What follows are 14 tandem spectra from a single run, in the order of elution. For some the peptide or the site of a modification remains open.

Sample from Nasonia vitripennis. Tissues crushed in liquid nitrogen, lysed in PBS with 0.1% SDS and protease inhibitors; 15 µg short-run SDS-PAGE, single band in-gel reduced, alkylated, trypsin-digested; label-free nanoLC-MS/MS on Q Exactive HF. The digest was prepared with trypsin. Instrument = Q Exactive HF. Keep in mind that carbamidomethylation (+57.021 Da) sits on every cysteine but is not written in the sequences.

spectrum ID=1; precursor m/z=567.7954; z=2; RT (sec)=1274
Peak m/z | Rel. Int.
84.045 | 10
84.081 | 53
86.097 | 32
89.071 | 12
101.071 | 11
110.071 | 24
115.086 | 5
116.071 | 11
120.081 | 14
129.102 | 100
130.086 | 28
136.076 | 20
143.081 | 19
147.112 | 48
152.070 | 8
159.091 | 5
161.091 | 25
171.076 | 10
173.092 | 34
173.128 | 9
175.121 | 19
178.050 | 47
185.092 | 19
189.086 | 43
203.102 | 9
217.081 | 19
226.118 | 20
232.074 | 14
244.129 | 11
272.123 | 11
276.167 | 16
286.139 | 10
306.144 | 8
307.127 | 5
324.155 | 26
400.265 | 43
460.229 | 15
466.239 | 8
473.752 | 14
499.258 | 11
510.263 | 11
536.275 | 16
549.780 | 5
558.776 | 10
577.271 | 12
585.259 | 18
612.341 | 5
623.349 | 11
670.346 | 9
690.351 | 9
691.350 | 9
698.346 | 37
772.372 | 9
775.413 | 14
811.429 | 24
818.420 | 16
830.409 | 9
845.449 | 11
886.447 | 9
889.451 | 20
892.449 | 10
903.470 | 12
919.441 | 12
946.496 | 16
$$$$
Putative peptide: DKAQLMAAER picked at isotope +2
Certainty: fair, 80%
Peaks accounted for:
84.081: imm. K-NH3
86.097: imm. L/I
226.118: b(2)-H2O
889.451: y(8)
175.121: y(1)
818.420: y(7)
577.271: y(5)
244.129: b(2)
101.071: imm. Q
84.045: imm. E-H2O
691.350: y(6)+i
690.351: y(6)

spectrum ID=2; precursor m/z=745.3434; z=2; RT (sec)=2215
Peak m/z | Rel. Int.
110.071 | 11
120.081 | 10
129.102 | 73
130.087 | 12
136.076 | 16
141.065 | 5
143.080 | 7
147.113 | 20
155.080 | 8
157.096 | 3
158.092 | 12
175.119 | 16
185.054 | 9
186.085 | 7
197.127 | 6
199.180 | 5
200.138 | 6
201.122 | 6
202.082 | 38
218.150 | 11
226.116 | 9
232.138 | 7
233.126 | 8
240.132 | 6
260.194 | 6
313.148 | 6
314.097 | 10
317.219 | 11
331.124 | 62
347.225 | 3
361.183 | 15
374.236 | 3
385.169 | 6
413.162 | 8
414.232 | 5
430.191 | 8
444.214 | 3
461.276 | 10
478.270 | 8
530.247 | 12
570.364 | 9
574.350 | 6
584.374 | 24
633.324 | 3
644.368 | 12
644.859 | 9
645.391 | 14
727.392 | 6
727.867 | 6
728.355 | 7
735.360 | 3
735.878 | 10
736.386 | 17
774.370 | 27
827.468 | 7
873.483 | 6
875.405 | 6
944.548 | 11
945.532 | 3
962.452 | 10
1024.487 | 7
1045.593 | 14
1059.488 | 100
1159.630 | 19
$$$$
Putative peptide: SNEVPGMPSEASQR picked at isotope +1
Certainty: good, 85%
Peaks accounted for:
1059.488: y(10)
331.124: b(3)
202.082: b(2)
774.370: y(7)
175.119: y(1)
158.092: y(1)-NH3
530.247: y(10)^2
314.097: b(3)-NH3
185.054: b(2)-NH3
430.191: b(4)
413.162: b(4)-NH3
385.169: int(PSEA)
444.214: y(4)-NH3

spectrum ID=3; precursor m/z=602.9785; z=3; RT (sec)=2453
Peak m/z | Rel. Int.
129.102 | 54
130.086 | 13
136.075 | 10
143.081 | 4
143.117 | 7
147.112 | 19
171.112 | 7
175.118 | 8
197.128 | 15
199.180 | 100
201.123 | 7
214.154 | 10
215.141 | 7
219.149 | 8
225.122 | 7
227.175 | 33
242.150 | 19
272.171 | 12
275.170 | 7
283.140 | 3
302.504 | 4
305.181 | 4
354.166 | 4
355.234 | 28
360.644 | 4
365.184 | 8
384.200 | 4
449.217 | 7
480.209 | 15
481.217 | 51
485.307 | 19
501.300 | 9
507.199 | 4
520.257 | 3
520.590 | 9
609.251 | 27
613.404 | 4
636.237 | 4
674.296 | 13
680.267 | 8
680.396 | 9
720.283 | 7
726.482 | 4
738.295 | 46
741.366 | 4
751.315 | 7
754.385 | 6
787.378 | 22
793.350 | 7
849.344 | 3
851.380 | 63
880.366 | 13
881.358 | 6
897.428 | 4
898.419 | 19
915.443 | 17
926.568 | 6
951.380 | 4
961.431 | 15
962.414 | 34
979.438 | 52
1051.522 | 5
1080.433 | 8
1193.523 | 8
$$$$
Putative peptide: TCRDFAEAELKPIAGK picked at isotope +1
Certainty: good, 90%
Peaks accounted for:
129.102: y(1)-H2O
355.234: y(7)-NH3^2
147.112: y(1)
485.307: y(5)
130.086: y(1)-NH3
880.366: b(7)
1080.433: b(9)
1193.523: b(10)
751.315: b(6)
275.170: y(3)
926.568: y(9)
613.404: y(6)
726.482: y(7)
951.380: b(8)

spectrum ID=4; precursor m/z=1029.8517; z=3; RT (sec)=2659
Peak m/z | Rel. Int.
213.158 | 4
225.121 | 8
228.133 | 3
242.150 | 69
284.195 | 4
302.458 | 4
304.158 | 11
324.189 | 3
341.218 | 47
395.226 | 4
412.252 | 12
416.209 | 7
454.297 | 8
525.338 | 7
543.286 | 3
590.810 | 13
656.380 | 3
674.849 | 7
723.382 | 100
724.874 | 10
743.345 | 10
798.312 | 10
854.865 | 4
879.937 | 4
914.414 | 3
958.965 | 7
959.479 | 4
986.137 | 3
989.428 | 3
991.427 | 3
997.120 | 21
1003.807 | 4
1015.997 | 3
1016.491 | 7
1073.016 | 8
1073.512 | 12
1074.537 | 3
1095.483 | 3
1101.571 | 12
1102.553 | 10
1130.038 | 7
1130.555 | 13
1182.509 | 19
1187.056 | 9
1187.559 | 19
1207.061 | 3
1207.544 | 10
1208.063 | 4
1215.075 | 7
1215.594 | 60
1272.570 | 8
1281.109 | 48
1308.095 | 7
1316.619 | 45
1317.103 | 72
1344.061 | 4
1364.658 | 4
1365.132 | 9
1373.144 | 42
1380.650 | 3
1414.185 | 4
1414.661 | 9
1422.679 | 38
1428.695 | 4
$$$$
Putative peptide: IQVLAMGNNNNSANAQPPAPTNRPNQPTR picked at isotope +2
Certainty: good, 90%
Peaks accounted for:
723.382: y(13)^2
242.150: b(2)
1215.594: y(23)^2
1281.109: y(24)^2
341.218: b(3)
1316.619: y(25)^2
1373.144: y(26)^2
1422.679: y(27)^2
1187.559: b(23)^2
590.810: y(10)^2
1073.512: y(20)^2+i
412.252: int(QVLA)
1187.056: y(22)^2
1073.016: y(20)^2
454.297: b(4)
225.121: b(2)-NH3
1272.570: y(24)-NH3^2
1130.038: y(21)^2
1016.491: y(19)^2+i
525.338: b(5)
958.965: y(18)^2
674.849: y(12)^2
1308.095: y(25)-NH3^2
284.195: int(VLA)
1364.658: y(26)-NH3^2
879.937: y(16)^2
1428.695: y(13)-NH3
213.158: int(VL)
1414.185: y(27)-NH3^2
228.133: int(QV)
656.380: b(6)
1015.997: y(19)^2
1207.061: y(23)-NH3^2
324.189: b(3)-NH3

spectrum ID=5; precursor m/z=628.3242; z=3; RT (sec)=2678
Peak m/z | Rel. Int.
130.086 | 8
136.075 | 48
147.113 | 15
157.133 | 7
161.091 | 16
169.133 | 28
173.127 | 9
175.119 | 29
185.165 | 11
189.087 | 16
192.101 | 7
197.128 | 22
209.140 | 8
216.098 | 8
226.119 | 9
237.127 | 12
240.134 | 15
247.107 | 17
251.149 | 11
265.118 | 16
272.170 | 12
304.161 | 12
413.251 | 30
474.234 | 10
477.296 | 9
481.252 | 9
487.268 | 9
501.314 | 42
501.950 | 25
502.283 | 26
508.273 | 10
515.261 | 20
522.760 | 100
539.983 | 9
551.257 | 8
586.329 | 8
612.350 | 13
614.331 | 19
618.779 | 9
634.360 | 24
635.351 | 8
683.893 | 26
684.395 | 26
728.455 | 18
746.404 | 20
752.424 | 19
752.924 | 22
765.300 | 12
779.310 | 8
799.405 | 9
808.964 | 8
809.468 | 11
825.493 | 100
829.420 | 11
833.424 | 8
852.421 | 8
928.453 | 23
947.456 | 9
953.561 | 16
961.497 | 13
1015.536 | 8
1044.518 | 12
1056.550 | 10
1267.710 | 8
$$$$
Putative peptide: TSSDPETLEASKVYLNK picked at isotope +1
Certainty: speculative, 35%
Peaks accounted for:
136.075: imm. Y
746.404: y(13)^2
189.087: b(2)
161.091: a(2)
147.113: y(1)
130.086: y(1)-NH3

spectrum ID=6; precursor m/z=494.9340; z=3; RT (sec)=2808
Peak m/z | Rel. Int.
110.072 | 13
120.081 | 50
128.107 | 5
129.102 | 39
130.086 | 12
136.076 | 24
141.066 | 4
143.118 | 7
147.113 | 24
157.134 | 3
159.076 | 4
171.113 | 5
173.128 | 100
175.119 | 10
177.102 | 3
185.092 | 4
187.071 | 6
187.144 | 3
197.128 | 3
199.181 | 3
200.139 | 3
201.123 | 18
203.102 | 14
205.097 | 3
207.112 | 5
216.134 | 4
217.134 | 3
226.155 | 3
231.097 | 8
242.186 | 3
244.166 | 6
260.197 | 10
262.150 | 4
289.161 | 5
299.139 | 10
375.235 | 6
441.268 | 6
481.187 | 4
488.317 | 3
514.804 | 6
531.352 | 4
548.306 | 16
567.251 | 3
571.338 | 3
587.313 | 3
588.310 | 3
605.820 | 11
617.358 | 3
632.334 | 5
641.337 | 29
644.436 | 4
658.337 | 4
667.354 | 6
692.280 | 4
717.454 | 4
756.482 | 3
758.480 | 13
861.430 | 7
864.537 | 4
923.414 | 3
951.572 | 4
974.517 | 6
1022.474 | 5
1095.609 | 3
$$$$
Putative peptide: FGSSKIDEELISR picked at isotope +2
Certainty: good, 90%
Peaks accounted for:
120.081: imm. F
175.119: y(1)
861.430: y(7)
375.235: y(3)
667.354: y(12)^2
974.517: y(8)
262.150: y(2)
658.337: y(12)-H2O^2
205.097: b(2)
617.358: y(5)
488.317: y(4)
177.102: a(2)

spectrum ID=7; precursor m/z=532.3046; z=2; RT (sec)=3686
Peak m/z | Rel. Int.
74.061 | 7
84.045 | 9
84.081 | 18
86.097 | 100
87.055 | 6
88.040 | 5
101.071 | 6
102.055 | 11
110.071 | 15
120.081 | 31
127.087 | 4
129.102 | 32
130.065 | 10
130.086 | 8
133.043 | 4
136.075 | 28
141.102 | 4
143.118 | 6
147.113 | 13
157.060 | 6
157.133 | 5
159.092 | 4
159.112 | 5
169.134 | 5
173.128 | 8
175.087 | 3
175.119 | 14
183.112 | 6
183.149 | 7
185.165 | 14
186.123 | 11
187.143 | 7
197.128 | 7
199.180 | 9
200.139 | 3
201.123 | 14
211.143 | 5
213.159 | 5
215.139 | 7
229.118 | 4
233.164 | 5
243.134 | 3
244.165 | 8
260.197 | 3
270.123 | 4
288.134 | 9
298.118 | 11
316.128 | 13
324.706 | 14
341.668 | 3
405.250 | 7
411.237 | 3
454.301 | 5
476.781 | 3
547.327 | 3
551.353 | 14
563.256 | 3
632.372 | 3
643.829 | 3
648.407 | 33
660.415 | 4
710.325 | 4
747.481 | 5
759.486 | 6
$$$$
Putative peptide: EWVPPPLPK picked at isotope +1
Certainty: firm, 99%
Peaks accounted for:
86.097: imm. L/I
648.407: y(6)
129.102: y(1)-H2O
84.081: imm. K-NH3
324.706: y(6)^2
551.353: y(5)
316.128: b(2)
147.113: y(1)
298.118: b(2)-H2O
102.055: a(1)
288.134: a(2)
84.045: imm. E-H2O
130.086: y(1)-NH3
244.165: y(2)
405.250: int(PPPL)
747.481: y(7)
454.301: y(4)
159.092: imm. W

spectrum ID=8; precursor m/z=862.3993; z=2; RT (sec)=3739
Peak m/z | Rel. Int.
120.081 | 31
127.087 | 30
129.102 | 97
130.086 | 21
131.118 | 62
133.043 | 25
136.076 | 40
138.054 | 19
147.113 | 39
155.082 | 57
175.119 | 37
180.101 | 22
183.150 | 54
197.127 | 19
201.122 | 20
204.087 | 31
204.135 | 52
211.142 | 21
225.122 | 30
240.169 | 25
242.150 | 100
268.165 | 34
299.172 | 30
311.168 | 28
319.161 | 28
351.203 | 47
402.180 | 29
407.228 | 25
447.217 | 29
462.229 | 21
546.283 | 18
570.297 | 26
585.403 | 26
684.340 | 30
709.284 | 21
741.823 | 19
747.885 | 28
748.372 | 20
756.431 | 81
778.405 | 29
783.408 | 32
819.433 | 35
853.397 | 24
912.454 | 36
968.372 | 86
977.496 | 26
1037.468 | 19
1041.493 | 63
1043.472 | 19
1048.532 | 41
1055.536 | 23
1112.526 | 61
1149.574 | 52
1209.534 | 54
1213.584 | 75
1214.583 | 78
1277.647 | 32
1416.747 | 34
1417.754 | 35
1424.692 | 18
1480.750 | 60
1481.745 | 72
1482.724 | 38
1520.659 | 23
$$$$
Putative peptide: AGLCIGDSGDPLVQDGK plus a sodium ion in place of a proton (+21.982 Da), site not determined
Certainty: good, 90%
Peaks accounted for:
242.150: b(3)
129.102: y(1)-H2O
968.372: b(10)
756.431: y(7)
1209.534: y(12)
204.135: y(2)
147.113: y(1)
447.217: y(4)
402.180: b(4)
319.161: y(3)
133.043: imm. C(cam)
853.397: p-H2O^2
1520.659: b(15)
130.086: y(1)-NH3
1037.468: y(10)
741.823: y(14)^2
546.283: y(5)

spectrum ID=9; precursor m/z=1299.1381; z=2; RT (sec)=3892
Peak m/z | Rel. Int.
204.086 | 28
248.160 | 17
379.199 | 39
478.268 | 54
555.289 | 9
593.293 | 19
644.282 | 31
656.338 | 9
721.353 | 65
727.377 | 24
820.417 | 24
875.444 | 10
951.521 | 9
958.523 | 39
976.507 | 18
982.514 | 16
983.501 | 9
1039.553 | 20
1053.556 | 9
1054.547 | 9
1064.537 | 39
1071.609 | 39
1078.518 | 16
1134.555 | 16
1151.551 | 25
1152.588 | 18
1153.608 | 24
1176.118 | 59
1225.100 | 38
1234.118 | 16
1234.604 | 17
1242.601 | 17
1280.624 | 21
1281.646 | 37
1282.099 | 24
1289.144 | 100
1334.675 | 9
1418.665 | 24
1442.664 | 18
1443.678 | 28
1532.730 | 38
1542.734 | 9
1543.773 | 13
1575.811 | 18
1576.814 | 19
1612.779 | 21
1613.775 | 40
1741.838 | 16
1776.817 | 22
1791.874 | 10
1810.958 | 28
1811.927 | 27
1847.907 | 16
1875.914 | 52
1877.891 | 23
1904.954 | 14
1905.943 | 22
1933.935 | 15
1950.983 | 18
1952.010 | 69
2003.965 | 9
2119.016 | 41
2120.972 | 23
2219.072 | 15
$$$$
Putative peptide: NSQSQFNSQGALRNPFVGADVMTK picked at isotope +1
Certainty: good, 90%
Peaks accounted for:
721.353: y(7)
478.268: y(4)
1875.914: b(17)
2119.016: b(20)
379.199: y(3)
1064.537: y(10)
1532.730: b(14)
820.417: y(8)
1418.665: b(13)
1905.943: y(18)+i
1776.817: b(16)
593.293: y(5)
1576.814: y(15)+i
1575.811: y(15)
248.160: y(2)
1847.907: a(17)
1904.954: y(18)
1334.675: y(12)
2003.965: b(19)

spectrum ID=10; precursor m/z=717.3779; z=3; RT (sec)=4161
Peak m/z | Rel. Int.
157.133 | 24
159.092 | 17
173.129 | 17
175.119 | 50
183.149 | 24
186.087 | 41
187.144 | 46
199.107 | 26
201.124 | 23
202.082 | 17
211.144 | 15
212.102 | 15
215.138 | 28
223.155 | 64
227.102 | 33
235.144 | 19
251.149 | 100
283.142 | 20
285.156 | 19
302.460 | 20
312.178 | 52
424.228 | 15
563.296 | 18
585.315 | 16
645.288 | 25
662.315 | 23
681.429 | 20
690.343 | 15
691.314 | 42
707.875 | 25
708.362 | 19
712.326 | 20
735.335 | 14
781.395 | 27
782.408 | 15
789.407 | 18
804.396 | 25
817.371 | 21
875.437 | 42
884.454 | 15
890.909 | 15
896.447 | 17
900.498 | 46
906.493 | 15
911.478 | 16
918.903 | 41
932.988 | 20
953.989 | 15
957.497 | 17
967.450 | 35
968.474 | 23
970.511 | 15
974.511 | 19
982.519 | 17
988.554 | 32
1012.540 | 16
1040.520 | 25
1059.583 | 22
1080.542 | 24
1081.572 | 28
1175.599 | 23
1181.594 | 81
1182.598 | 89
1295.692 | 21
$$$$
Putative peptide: GQVVIRPMMYVALTYDHR picked at isotope +1
Certainty: firm, 99%
Peaks accounted for:
312.178: y(2)
175.119: y(1)
691.314: y(5)
875.437: y(7)
186.087: b(2)
804.396: y(6)
1175.599: b(10)
932.988: y(15)^2
974.511: y(8)
285.156: b(3)
982.519: y(16)^2
1012.540: b(9)

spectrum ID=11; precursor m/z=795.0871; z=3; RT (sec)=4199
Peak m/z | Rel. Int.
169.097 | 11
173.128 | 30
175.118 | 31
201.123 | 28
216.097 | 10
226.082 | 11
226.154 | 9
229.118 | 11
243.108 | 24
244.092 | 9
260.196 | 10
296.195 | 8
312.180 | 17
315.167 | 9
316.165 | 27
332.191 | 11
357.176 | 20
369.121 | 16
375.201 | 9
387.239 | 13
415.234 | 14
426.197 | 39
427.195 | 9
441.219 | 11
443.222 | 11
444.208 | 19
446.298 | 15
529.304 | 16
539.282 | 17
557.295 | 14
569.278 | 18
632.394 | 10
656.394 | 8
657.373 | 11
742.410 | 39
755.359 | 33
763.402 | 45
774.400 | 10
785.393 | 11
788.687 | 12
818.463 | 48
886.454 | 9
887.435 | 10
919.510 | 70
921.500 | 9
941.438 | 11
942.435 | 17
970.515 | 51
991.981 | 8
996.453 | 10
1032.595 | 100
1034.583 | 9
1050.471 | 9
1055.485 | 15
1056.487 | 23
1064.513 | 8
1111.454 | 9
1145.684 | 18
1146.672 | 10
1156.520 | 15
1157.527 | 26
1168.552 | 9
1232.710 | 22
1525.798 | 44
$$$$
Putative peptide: SLNQPAFVPQEGQLVNDIERK picked at isotope +1
Certainty: fair, 80%
Peaks accounted for:
970.515: y(17)^2
763.402: y(13)^2
1525.798: y(13)
426.197: b(4)-NH3
173.128: a(2)
201.123: b(2)
316.165: int(PAF)
415.234: y(3)-NH3
443.222: b(4)
774.400: y(6)
315.167: b(3)
886.454: y(15)^2

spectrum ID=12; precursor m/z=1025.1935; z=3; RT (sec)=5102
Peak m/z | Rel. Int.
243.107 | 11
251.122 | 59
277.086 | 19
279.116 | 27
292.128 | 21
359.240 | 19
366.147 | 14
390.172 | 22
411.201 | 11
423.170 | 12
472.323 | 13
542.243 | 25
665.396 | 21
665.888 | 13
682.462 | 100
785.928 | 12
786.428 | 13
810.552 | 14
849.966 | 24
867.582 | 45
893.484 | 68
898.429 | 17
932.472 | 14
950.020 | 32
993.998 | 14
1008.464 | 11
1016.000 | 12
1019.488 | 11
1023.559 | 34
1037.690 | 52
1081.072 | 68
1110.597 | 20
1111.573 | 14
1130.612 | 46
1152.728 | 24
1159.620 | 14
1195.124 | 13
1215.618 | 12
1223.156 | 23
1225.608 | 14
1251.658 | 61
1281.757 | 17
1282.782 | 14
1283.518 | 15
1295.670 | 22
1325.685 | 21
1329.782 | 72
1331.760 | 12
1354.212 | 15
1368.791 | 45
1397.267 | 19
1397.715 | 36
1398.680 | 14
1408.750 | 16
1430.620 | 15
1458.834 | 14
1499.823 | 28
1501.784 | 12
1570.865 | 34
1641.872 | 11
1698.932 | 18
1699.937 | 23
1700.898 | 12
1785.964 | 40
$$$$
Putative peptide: MFSGFGGQVDFISGAAMSEDGLGKPIIALR picked at isotope +2
Certainty: good, 95%
Peaks accounted for:
682.462: y(6)
1081.072: y(21)^2
893.484: y(18)^2
1251.658: y(25)^2
251.122: a(2)
1037.690: y(10)
1130.612: y(22)^2
867.582: y(8)
1368.791: y(13)
1785.964: y(18)
1570.865: y(15)
1023.559: y(20)^2
950.020: y(19)^2
1499.823: y(14)
279.116: b(2)
849.966: y(17)^2
1152.728: y(11)
1223.156: y(24)^2
1699.937: y(17)+i
292.128: int(FSG)
359.240: y(3)
1698.932: y(17)
1281.757: y(12)
1430.620: b(14)
366.147: b(3)
810.552: y(7)
786.428: y(15)^2+i
472.323: y(4)
785.928: y(15)^2
423.170: b(4)
243.107: int(GGQ)
1641.872: y(16)

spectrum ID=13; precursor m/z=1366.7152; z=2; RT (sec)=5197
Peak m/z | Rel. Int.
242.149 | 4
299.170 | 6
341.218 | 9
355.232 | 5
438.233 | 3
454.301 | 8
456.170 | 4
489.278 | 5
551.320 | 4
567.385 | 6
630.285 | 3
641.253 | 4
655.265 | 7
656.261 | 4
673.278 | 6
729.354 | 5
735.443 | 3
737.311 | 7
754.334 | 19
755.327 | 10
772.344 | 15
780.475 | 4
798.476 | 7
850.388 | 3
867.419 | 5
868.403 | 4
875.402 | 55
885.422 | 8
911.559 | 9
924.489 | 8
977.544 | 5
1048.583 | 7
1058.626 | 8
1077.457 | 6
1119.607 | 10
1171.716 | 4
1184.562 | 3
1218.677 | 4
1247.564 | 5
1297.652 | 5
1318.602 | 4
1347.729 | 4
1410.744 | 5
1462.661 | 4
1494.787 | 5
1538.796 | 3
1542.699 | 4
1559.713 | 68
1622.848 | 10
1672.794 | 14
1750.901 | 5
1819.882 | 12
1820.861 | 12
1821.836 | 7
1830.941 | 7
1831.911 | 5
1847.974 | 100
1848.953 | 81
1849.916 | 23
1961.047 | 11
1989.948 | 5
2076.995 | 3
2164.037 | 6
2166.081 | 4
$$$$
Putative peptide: VLQLLSSGLFLPGSAGISDPCEGGSIR picked at isotope +2
Certainty: firm, 99%
Peaks accounted for:
1559.713: y(16)
875.402: y(8)
1672.794: y(17)
1819.882: y(18)
341.218: b(3)
911.559: b(9)
1058.626: b(10)
454.301: b(4)
798.476: b(8)
567.385: b(5)
1077.457: y(10)
2164.037: y(22)
355.232: int(LQL)
489.278: y(5)
1989.948: y(20)
1247.564: y(12)
242.149: int(AGI)
1171.716: b(11)
1462.661: y(15)
1542.699: y(16)-NH3
1318.602: y(13)
2076.995: y(21)

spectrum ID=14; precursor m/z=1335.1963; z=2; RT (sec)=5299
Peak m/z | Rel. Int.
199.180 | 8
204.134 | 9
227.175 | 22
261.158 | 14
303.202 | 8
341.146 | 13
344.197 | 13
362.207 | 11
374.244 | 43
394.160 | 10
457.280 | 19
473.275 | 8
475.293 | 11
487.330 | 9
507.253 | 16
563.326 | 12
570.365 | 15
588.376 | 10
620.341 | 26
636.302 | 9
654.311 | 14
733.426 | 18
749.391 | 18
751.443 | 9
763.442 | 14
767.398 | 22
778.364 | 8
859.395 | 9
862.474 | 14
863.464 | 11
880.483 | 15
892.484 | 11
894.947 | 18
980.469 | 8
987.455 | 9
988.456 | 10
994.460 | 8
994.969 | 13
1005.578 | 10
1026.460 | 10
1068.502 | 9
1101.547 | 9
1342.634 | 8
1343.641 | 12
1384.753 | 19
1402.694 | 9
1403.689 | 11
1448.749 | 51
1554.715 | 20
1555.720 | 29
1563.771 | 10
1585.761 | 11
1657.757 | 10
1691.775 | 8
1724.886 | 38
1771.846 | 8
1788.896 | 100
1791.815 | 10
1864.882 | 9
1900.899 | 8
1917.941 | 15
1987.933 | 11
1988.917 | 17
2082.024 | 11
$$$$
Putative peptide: IIFLTYEPQDPSCVLETVM[+15.9949]LVGK picked at isotope +1
Certainty: firm, 99%
Peaks accounted for:
1788.896: y(16)
1448.749: y(13)
374.244: b(3)
1724.886: y(16)-CH4SO
227.175: b(2)
1384.753: y(13)-CH4SO
894.947: y(16)^2
733.426: b(6)-H2O
1917.941: y(17)
570.365: b(5)-H2O
880.483: b(7)
763.442: y(7)
862.474: b(7)-H2O
261.158: int(IF)
344.197: int(FLT-H2O)
341.146: int(PQD)
563.326: y(5)
362.207: int(FLT)
892.484: y(8)
475.293: int(IFLT)
588.376: b(5)
1563.771: y(14)
1005.578: y(9)
394.160: int(TYE)
487.330: b(4)
204.134: y(2)
751.443: b(6)
199.180: a(2)
1771.846: y(16)-NH3
303.202: y(3)
1900.899: y(17)-NH3